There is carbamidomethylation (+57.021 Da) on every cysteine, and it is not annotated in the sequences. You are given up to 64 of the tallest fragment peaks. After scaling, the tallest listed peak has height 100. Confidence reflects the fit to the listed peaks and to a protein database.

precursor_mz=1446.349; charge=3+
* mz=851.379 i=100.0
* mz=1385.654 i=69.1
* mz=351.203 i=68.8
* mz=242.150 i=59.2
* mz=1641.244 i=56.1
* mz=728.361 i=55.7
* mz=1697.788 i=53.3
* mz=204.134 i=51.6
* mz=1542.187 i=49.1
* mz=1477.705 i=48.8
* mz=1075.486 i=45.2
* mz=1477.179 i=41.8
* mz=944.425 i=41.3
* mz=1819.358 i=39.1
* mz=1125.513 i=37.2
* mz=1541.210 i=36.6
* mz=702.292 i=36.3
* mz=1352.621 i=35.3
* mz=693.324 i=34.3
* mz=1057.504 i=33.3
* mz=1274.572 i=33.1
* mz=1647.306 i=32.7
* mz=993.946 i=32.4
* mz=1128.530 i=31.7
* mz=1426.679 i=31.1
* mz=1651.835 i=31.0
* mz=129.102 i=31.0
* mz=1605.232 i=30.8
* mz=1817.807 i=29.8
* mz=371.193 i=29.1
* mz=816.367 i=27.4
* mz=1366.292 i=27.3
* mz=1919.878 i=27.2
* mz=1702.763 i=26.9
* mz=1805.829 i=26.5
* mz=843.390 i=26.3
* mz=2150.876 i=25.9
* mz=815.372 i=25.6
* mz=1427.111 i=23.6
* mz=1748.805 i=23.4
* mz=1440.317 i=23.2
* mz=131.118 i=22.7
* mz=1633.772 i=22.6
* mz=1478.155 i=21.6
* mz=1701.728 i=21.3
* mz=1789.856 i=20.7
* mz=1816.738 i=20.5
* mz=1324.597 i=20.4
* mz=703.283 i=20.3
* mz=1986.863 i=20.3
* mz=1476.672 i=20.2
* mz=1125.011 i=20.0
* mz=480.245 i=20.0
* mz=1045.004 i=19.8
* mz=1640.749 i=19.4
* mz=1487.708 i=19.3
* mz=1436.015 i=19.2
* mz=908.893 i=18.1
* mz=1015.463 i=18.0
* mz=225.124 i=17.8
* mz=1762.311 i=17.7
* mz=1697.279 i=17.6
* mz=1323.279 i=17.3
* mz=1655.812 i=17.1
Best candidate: LQEESDLELAKETFGVNNAVYGIDAMNPSSRDDFTEFGK
Posterior probability: 99%
Also possible: nothing close
Modified residues: none
Formula: C188H286N48O68S
Monoisotopic mass: 4336.0118 Da
Protein match: Eukaryotic translation initiation factor 3 subunit J (EIF3J, O75822)
Measured neutral mass: 4336.025 Da
Marked peaks: 851.379 is y15++, 1385.654 is b12+, 351.203 is y3+, 242.150 is b2+, 1641.244 is y30++ M+1, 728.361 is y6+, 1697.788 is y31++ M+1, 204.134 is y2+, 1075.486 is y19++, 1477.179 is b27++ M+1, 944.425 is b8+, 1125.513 is y20++ M+1, 1541.210 is y28++, 702.292 is b6+, 1352.621 is y25++, 693.324 is y12++, 1057.504 is b9+, 1274.572 is y23++, 993.946 is y18++, 1128.530 is b10+, 129.102 is y1-H2O+, 1605.232 is y29++, 371.193 is b3+, 843.390 is y7+, 815.372 is b7+, 1440.317 is parent-H2O+++, 1633.772 is b14+, 1701.728 is y15+, 1789.856 is b16+, 1986.863 is y18+, 1476.672 is b27++, 1125.011 is y20++, 480.245 is y4+, 1045.004 is b19++, 1640.749 is y30++, 908.893 is y16++, 225.124 is b2-NH3+, 1697.279 is y31++

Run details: The biological material was derived from Homo sapiens. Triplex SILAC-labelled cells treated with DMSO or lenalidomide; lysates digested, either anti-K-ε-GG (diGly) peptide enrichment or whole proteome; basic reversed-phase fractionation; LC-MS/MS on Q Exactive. Sample conditions: extract: whole proteome; method: triplex SILAC (light/medium/heavy), basic reversed-phase fractionation, Q Exactive; silac mix: light DMSO, medium lenalidomide 1 uM, heavy lenalidomide 10 uM; fraction: 08. The enzyme used for digestion was trypsin. MS2 fragmentation method: HCD.